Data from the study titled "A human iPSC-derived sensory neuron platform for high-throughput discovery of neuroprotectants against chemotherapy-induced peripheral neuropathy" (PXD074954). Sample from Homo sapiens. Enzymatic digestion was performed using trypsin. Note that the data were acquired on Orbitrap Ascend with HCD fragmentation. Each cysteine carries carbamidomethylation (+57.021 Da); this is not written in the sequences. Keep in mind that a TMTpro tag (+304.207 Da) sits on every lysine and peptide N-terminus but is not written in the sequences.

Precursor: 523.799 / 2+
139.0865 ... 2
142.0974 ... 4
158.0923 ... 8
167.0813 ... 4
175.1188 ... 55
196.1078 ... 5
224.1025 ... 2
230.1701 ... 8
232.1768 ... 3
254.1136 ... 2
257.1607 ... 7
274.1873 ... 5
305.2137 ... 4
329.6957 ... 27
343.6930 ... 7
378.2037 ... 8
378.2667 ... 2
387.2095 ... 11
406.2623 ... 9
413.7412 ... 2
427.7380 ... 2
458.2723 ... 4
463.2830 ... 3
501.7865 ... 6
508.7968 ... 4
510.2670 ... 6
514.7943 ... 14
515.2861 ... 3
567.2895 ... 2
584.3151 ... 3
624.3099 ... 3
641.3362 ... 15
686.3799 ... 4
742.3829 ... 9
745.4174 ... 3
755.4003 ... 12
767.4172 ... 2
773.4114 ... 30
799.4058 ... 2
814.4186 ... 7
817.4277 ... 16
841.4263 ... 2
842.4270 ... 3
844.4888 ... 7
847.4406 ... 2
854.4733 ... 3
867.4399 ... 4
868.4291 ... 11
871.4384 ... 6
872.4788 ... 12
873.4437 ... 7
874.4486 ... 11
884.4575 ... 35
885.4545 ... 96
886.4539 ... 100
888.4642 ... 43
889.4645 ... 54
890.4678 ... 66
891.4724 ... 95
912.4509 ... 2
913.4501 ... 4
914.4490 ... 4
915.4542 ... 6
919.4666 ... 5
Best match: TGGS[Dehydrated]PSVR, probability 0.85
Intensity explained: 24%
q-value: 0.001
Observed mass: 1045.583 Da
Order taken from the database: G3-S4
Labelled peaks: 158.0923 = y1-NH3, 175.1188 = y1, 224.1025 = int GS[Dehydrated]P, 254.1136 = int S[Dehydrated]PS, 257.1607 = y2-NH3, 274.1873 = y2, 305.2137 = cleaved tag, 378.2667 = a1, 406.2623 = b1, 458.2723 = y4, 463.2830 = b2, 510.2670 = y5-NH3, 514.7943 = parent-H2O(2+), 515.2861 = parent-NH3(2+), 567.2895 = y6-NH3, 584.3151 = y6, 624.3099 = y7-NH3, 641.3362 = y7, 686.3799 = b5, 745.4174 = a6, 755.4003 = b6-H2O, 773.4114 = b6, 844.4888 = a7, 854.4733 = b7-H2O, 872.4788 = b7